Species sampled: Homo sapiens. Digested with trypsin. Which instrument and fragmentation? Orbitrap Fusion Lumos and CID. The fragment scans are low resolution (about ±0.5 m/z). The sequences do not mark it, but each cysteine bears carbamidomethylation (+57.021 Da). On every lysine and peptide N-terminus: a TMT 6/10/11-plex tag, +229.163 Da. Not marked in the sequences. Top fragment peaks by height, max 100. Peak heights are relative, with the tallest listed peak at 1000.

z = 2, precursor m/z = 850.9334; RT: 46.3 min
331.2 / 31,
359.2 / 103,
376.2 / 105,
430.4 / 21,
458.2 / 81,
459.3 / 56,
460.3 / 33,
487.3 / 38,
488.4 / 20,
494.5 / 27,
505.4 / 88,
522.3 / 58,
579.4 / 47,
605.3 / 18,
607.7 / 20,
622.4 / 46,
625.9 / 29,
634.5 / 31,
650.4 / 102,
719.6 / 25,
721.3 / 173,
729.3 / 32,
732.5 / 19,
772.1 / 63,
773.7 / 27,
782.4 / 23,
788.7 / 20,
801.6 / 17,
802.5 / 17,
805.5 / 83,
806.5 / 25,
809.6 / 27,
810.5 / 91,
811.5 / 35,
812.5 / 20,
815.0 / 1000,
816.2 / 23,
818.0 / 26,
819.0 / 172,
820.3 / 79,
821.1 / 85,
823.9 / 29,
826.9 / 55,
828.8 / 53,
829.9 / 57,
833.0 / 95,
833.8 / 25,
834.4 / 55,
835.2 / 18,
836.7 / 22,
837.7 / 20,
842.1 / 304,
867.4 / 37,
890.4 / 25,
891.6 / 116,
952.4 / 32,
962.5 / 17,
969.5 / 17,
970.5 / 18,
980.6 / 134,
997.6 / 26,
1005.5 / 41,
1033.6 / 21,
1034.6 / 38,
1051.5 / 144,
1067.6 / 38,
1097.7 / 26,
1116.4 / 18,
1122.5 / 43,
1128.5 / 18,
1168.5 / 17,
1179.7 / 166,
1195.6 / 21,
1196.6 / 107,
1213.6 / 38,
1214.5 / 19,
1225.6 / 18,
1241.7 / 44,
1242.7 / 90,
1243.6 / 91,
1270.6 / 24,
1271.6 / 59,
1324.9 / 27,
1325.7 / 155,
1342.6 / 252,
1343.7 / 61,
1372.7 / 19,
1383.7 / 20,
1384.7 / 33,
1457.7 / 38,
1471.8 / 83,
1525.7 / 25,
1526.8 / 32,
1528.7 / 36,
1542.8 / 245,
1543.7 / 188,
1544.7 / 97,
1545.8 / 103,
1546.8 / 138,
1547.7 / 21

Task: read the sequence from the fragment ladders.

Precursor m/z = 850.9334, charge = 2+, neutral mass = 1699.852 Da.

The y series is read from the C-terminus and starts from water plus a proton (19.018):
y1 376.2: +357.2 = K(+229.16)
y2 505.4: +129.2 = E
y3 634.5: +129.1 = E
y4 721.3: +86.8 = S
y6 891.6: +170.3 = a gap consistent with A + V, or G + L/I
y7 1051.5: +159.9 = C(+57.02)
y? 1179.7: +128.2 = a gap consistent with Q, or A + G
y? 1342.6: +162.9 = Y
Taking the last y ion from MH+ leaves 358.3 = E with the terminal +229.16

The b-ion series, read from the N-terminus, with a start of 1.007 (one proton):
b1 359.2: +358.2 = E with the terminal +229.16
b2 522.3: +163.1 = Y
b3 579.4: +57.1 = G
b4 650.4: +71.0 = A
b5 810.5: +160.1 = C(+57.02)
b6 867.4: +56.9 = G
b7 980.6: +113.2 = L/I
b8 1067.6: +87.0 = S
b9 1196.6: +129.0 = E
b10 1325.7: +129.1 = E
MH+ - H2O - last b ion: 357.1 = K(+229.16)

The matched peptide is EYGACGLSEEK, calculated mass 1699.849 Da. The ladders do not distinguish L from I.

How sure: 0.99
Labelled peaks: 376.2 = y1 | 505.4 = y2 | 634.5 = y3 | 721.3 = y4 | 891.6 = y6 | 1051.5 = y7 | 1179.7 = y9 | 1342.6 = y10 | 359.2 = b1 | 522.3 = b2 | 579.4 = b3 | 650.4 = b4 | 810.5 = b5 | 867.4 = b6 | 980.6 = b7 | 1067.6 = b8 | 1196.6 = b9 | 1325.7 = b10 | 487.3 = y2-H2O | 1033.6 = y7-H2O | 1034.6 = y7-NH3 | 962.5 = b7-H2O | 331.2 = a1 | 494.5 = a2 | 622.4 = a4 | 842.1 = p-H2O^2 | 811.5 = b5+i | 1343.7 = y10+i